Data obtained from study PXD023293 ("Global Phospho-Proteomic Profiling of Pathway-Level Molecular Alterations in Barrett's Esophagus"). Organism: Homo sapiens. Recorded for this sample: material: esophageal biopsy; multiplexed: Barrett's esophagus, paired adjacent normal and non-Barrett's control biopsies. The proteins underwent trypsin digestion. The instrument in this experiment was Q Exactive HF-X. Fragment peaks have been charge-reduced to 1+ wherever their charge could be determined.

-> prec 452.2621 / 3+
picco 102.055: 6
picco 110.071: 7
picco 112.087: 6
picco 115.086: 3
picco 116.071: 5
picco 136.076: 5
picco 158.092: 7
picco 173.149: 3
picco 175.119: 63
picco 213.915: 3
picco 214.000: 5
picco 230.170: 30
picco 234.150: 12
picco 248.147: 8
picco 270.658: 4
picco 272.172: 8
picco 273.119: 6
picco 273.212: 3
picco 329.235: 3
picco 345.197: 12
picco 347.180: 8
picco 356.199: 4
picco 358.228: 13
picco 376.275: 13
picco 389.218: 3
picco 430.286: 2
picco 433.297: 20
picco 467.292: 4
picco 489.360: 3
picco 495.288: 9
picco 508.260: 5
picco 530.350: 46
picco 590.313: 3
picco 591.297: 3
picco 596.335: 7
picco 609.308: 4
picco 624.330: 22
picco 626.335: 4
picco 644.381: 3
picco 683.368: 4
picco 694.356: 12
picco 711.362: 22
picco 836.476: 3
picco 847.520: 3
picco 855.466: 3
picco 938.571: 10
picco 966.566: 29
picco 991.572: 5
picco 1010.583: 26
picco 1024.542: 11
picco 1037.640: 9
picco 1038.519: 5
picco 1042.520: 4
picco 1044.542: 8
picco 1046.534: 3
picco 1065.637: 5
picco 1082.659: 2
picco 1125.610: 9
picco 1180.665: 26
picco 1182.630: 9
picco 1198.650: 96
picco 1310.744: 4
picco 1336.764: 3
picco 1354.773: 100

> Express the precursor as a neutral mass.
1353.764 Da, from (m/z − 1.00728) × 3.

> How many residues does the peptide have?
It contains 7 residues.

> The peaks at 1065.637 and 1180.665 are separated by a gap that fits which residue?
Between the peaks lies a gap of 115.028, matching aspartate (D), for which the residue mass is 115.027.

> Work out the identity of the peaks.
ion	m/z
prec	1354.773
y1	175.119
tag ion	230.170
b4	966.566
y6	1010.583
b6	1180.665
b1	345.197
a4	938.571
a5	1037.640
y1-17	158.092
imm R-17	112.087
y2-17	273.119
b5	1065.637
b2	508.260
imm Y	136.076
b3	609.308
y5	847.520
b3-18	591.297
y3	389.218

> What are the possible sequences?
[TMT6plex]-DYTK[TMT6plex]VDR (very high)